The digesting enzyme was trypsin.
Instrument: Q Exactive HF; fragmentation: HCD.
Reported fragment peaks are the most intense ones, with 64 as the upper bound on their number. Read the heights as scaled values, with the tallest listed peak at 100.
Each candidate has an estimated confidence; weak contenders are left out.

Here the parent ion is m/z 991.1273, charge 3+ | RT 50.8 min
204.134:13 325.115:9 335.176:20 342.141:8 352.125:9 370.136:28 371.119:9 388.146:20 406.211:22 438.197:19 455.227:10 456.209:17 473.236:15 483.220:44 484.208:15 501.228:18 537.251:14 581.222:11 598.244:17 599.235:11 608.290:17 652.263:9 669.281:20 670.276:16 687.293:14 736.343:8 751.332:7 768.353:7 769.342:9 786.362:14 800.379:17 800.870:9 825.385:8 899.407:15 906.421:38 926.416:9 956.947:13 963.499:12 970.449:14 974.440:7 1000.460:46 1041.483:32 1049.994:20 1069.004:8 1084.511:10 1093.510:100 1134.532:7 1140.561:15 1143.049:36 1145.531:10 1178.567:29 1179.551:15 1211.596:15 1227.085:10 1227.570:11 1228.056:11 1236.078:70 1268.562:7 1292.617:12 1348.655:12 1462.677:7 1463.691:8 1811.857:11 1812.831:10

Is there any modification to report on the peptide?
None to report.

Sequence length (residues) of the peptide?
Its length is 29 residues.

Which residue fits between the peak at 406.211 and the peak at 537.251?
The distance between the peaks is 131.040, which fits the residue mass of methionine (M), 131.040.

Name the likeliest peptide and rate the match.
* EGSNIDAVSVSTPDHNHAVAAYQAMAMGK | very strong, 99%

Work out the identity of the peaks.
y_2	204.134
y_3	335.176
y_4	406.211
y_5	537.251
y_6	608.290
y_7	736.343
y_8	899.407
y_9	970.449
y_10	1041.483
y_11	1140.561
y_12	1211.596
y_13	1348.655
y_14	1462.677
y_15 2+	800.379
y_17	1811.857
y_17 2+	906.421
y_18 2+	956.947
y_19 2+	1000.460
y_20 2+	1049.994
y_21 2+	1093.510
y_22 2+	1143.049
y_23 2+	1178.567
y_24 2+	1236.078
y_25 2+	1292.617
b_4	388.146
b_5	501.228
b_7	687.293
b_8	786.362
y_21-H2O 2+	1084.511
y_22-NH3 2+	1134.532
y_24-H2O 2+	1227.085
y_24-NH3 2+	1227.570
b_4-H2O	370.136
b_4-NH3	371.119
b_5-H2O	483.220
b_5-NH3	484.208
b_6-H2O	598.244
b_6-NH3	599.235
b_7-H2O	669.281
b_7-NH3	670.276
b_8-H2O	768.353
b_8-NH3	769.342
a_5	473.236
y_14 iso1	1463.691

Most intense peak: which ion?
The m/z 1093.510 peak is y_21 2+, meaning the last 21 residues (SVSTPDHNHAVAAYQAMAMGK), charge 2+.

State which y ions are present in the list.
y2, y3, y4, y5, y6, y7, y8, y9, y10, y11, y12, y13, y14, y15, y17, y18, y19, y20, y21, y22, y23, y24 and y25.

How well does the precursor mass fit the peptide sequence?
We calculate m/z 991.1273, so the error is 0.0 ppm.